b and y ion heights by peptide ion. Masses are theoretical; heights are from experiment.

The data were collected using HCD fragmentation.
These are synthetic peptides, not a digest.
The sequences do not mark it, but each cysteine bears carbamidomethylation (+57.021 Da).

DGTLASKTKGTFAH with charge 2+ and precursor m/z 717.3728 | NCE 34
BEGIN PEAKS
156.077|1000 "y1"
173.056|40 "b2"
227.114|230 "y2"
274.103|520 "b3"
374.182|70 "y3"
387.187|80 "b4"
458.225|60 "b5"
475.230|40 "y4"
488.764|50 "y9^2"
524.283|100 "y10^2"
532.251|150 "y5"
545.257|20 "b6"
580.825|90 "y11^2"
631.349|40 "y12^2"
659.859|70 "y13^2"
660.346|120 "y6"
673.352|10 "b7"
761.394|160 "y7"
774.399|50 "b8"
889.489|80 "y8"
902.494|20 "b9"
959.516|20 "b10"
976.521|230 "y9"
1047.558|200 "y10"
1060.563|20 "b11"
1160.642|40 "y11"
1207.632|20 "b12"
1278.669|90 "b13"
END PEAKS

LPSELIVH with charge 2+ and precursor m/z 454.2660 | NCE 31
BEGIN PEAKS
156.077|800 "y1"
211.144|90 "b2"
255.145|410 "y2"
368.229|100 "y3"
397.724|1000 "y7^2"
427.219|270 "b4"
481.313|130 "y4"
540.303|250 "b5"
610.356|190 "y5"
697.388|650 "y6"
794.441|200 "y7"
END PEAKS

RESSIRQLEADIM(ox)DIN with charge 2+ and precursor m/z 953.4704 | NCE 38
BEGIN PEAKS
133.061|50 "y1"
246.145|20 "y2"
286.151|40 "b2"
460.215|20 "b4"
485.775|20 "b8^2"
550.296|160 "b9^2"
573.299|40 "b5"
585.815|40 "b10^2"
643.328|1000 "b11^2"
699.870|30 "b12^2"
729.400|20 "b6"
830.902|130 "b14^2"
END PEAKS

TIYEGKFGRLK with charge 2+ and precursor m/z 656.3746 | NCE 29
BEGIN PEAKS
147.113|70 "y1"
215.139|440 "b2"
260.197|50 "y2"
378.202|120 "b3"
403.256|100 "y7^2"
467.777|130 "y8^2"
473.319|160 "y4"
526.780|60 "b9^2"
549.309|1000 "y9^2"
605.851|90 "y10^2"
620.388|350 "y5"
748.483|80 "y6"
805.504|660 "y7"
934.547|410 "y8"
1097.610|860 "y9"
END PEAKS

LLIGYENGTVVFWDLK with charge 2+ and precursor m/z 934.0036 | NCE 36
BEGIN PEAKS
147.113|260 "y1"
227.175|1000 "b2"
260.197|500 "y2"
375.224|370 "y3"
397.281|60 "b4"
561.303|480 "y4"
708.372|670 "y5"
807.440|410 "y6"
906.508|190 "y7"
1007.556|50 "y8"
1064.578|170 "y9"
1178.620|150 "y10"
1307.663|60 "y11"
1470.726|30 "y12"
END PEAKS

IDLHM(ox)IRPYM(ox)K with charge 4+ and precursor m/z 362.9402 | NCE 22
BEGIN PEAKS
147.113|20 "y1"
229.118|40 "b2"
369.853|110 "y8^3"
370.194|60 "b6^2"
407.547|170 "y9^3"
412.228|30 "y6^2"
445.890|1000 "y10^3"
485.746|60 "y7^2"
554.264|220 "y4"
END PEAKS

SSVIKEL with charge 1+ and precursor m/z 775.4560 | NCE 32
BEGIN PEAKS
175.071|50 "b2"
261.145|25 "y2"
274.140|1000 "b3"
387.224|363 "b4"
389.239|763 "y3"
502.324|213 "y4"
515.319|62 "b5"
601.392|38 "y5"
644.361|525 "b6"
END PEAKS

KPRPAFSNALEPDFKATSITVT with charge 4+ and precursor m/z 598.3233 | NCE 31
BEGIN PEAKS
120.066|530 "y1"
219.134|200 "y2"
320.182|10 "y3"
349.211|10 "b6^2"
382.256|40 "b3"
392.727|10 "b7^2"
449.748|140 "b8^2"
485.267|730 "b9^2"
541.809|530 "b10^2"
590.316|30 "y11^2"
590.649|20 "b16^3"
606.330|1000 "b11^2"
624.332|30 "b17^3"
653.343|30 "b18^3"
697.414|20 "b6"
712.370|50 "b13^2"
784.446|20 "b7"
785.904|70 "b14^2"
849.952|20 "b15^2"
885.470|20 "b16^2"
898.489|60 "b8"
935.994|20 "b17^2"
969.526|100 "b9"
979.510|70 "b18^2"
1036.052|40 "b19^2"
1082.611|60 "b10"
1086.576|30 "b20^2"
1211.653|140 "b11"
END PEAKS

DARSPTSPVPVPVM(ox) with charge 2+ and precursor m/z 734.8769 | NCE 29
BEGIN PEAKS
166.053|170 "y1"
265.122|50 "y2"
343.172|20 "b3"
362.174|1000 "y3"
456.233|10 "b9^2"
504.759|40 "b10^2"
554.293|10 "b11^2"
558.296|160 "y5"
602.820|20 "b12^2"
628.305|10 "b6"
715.337|30 "b7"
911.458|250 "b9"
1107.579|450 "b11"
1303.700|10 "b13"
END PEAKS

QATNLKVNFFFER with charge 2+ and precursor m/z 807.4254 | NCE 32
BEGIN PEAKS
175.119|290 "y1"
200.103|161 "b2"
301.151|54 "b3"
304.162|54 "y2"
415.194|75 "b4"
451.230|118 "y3"
528.278|32 "b5"
543.790|86 "y8^2"
598.298|118 "y4"
600.332|97 "y9^2"
657.354|65 "y10^2"
707.878|183 "y11^2"
745.367|172 "y5"
755.441|32 "b7"
859.410|688 "y6"
958.478|1000 "y7"
1086.573|764 "y8"
1199.657|226 "y9"
1313.700|204 "y10"
1414.748|237 "y11"
END PEAKS